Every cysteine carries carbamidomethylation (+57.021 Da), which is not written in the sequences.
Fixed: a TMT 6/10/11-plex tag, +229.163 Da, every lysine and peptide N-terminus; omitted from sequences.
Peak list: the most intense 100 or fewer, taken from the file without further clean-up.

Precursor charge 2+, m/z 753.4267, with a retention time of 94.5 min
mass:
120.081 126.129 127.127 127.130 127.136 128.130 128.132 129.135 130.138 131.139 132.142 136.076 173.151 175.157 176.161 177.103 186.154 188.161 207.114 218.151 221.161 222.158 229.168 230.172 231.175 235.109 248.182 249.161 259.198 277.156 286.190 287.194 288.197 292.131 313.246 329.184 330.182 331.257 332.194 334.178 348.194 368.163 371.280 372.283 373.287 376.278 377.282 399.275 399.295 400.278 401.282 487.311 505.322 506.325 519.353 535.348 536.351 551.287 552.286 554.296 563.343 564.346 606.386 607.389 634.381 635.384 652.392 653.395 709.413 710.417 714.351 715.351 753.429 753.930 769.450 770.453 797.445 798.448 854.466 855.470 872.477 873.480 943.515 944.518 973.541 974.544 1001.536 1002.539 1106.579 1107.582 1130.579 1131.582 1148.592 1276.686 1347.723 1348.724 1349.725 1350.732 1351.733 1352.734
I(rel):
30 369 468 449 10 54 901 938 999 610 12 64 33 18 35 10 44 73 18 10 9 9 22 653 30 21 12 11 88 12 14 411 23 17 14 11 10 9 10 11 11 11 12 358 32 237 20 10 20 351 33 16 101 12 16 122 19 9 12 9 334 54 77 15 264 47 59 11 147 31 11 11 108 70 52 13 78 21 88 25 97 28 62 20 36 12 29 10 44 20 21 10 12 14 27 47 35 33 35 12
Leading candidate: GIYAYGFEK (firm, 99%)
Modifications: only the fixed ones; Intensity explained: 93%; Backbone bonds with an ion: 8 of 8; Residues the ladder does not order: none
Fragment assignments: y1 +K 376.278, y2 +E 505.322, y3 +F 652.392, y4 +G 709.413, y5 +Y 872.477, y6 +A 943.515, y7 +Y 1106.579, b1 +G 287.194, b2 +I 400.278, b3 +Y 563.343, b4 +A 634.381, b5 +Y 797.445, b6 +G 854.466, b7 +F 1001.536, b8 +E 1130.579, y2-18 487.311, a1 259.198, a2 372.283, a3 535.348, a4 606.386, a5 769.450, a7 973.541, parent^2 753.429, int(YA-28) 207.114, int(YA) 235.109, int(IY-28) 249.161, int(IY) 277.156, int(AYG) 292.131, int(IYA) 348.194, int(YGF) 368.163, immonium F 120.081, immonium Y 136.076, cleaved tag 230.172, reporter 126.129, reporter 127.127, reporter 127.130, reporter 127.136, reporter 128.130, reporter 128.132, reporter 129.135, reporter 130.138, reporter 131.139, reporter 13C 132.142, cleaved tag 13C 231.175, b1 13C 288.197, a2 13C 373.287, y1 13C 377.282, b2 13C 401.282, y2 13C 506.325, a3 13C 536.351, b3 13C 564.346, a4 13C 607.389, b4 13C 635.384, y3 13C 653.395, y4 13C 710.417, parent^2 13C 753.930, a5 13C 770.453, b5 13C 798.448, b6 13C 855.470, y5 13C 873.480, y6 13C 944.518, a7 13C 974.544, b7 13C 1002.539, y7 13C 1107.582, b8 13C 1131.582

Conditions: The biological source of the sample is Mus musculus. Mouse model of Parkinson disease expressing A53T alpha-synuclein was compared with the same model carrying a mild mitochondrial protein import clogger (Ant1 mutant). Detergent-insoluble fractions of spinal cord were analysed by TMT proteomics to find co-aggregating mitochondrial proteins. Recorded for this sample: material: spinal cord, Triton X-100 insoluble fraction; extract: 0.5% Triton X-100 insoluble fraction. Digestion: trypsin. The data come from Orbitrap Fusion Lumos.